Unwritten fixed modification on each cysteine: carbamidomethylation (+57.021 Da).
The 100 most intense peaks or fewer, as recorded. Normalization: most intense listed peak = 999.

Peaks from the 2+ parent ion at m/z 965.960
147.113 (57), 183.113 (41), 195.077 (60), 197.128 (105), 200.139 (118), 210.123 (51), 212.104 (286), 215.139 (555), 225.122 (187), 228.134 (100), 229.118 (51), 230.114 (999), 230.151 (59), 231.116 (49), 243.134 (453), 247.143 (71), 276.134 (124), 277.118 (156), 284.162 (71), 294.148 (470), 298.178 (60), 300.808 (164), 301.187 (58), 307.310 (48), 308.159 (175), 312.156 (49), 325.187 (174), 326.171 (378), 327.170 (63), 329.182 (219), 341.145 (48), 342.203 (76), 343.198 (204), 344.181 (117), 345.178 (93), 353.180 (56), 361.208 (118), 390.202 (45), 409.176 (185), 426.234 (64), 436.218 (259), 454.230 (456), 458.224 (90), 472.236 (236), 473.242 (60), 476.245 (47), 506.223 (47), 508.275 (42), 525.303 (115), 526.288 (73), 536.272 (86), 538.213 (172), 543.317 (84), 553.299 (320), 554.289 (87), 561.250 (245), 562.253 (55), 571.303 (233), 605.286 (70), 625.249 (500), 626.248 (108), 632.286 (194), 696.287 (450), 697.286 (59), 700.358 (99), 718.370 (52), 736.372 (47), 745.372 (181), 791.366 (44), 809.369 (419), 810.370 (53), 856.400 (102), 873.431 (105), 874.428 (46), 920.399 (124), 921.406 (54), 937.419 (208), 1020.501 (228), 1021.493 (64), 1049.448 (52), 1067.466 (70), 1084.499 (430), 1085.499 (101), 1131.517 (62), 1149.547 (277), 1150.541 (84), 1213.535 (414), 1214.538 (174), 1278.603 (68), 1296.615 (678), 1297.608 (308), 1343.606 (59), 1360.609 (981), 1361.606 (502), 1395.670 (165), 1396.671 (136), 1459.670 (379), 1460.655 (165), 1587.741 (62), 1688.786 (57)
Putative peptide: ELTQVFEFQLASEDM(+15.99)K
Confidence in the match: 0.99
Mods: oxidation on M15; Chemical formula: C85H131N19O30S; Theoretical neutral mass: 1929.9030 Da; Share of listed intensity explained: 84%; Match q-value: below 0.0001; Protein match: 3-alpha-hydroxysteroid dehydrogenase (Akr1c9, P23457); Species: Rattus norvegicus; Measured neutral mass: 1929.905 Da
Fragment matches: 147.113 y(1), 294.148 y(2), 409.176 y(3), 538.213 y(4), 625.249 y(5), 696.287 y(6), 809.369 y(7), 937.419 y(8), 1084.499 y(9), 1213.535 y(10), 1360.609 y(11), 1459.670 y(12), 1587.741 y(13), 1688.786 y(14), 243.134 b(2), 344.181 b(3), 472.236 b(4), 571.303 b(5), 718.370 b(6), 230.151 y(2)-CH4SO, 277.118 y(2)-NH3, 345.178 y(3)-CH4SO, 561.250 y(5)-CH4SO, 632.286 y(6)-CH4SO, 745.372 y(7)-CH4SO, 791.366 y(7)-H2O, 873.431 y(8)-CH4SO, 920.399 y(8)-NH3, 1020.501 y(9)-CH4SO, 1067.466 y(9)-NH3, 1149.547 y(10)-CH4SO, 1296.615 y(11)-CH4SO, 1395.670 y(12)-CH4SO, 225.122 b(2)-H2O, 326.171 b(3)-H2O, 454.230 b(4)-H2O, 553.299 b(5)-H2O, 554.289 b(5)-NH3, 700.358 b(6)-H2O, 215.139 a(2), 543.317 a(5), 200.139 internal QV-CO, 212.104 internal TQ-H2O, 228.134 internal QV, 230.114 internal TQ, 247.143 internal VF, 276.134 internal FQ, 325.187 internal LTQ-H2O, 329.182 internal TQV, 343.198 internal LTQ, 231.116 internal TQ 13C, 473.242 b(4) 13C, 562.253 y(5)-CH4SO 13C, 626.248 y(5) 13C, 697.286 y(6) 13C, 810.370 y(7) 13C, 874.428 y(8)-CH4SO 13C, 921.406 y(8)-NH3 13C, 1085.499 y(9) 13C, 1150.541 y(10)-CH4SO 13C, 1214.538 y(10) 13C, 1297.608 y(11)-CH4SO 13C, 1361.606 y(11) 13C, 1396.671 y(12)-CH4SO 13C

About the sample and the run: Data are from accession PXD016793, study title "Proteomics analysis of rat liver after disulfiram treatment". The sample analysed here came from Rattus norvegicus. Sample details: strain: Sprague-Dawley; material: liver; treatment: disulfiram; dose: 100 mg/kg body weight; medium: standard diet; time: 12 weeks. Peptides were generated by digestion with trypsin. The instrument in this experiment was Q Exactive; ions were fragmented by HCD.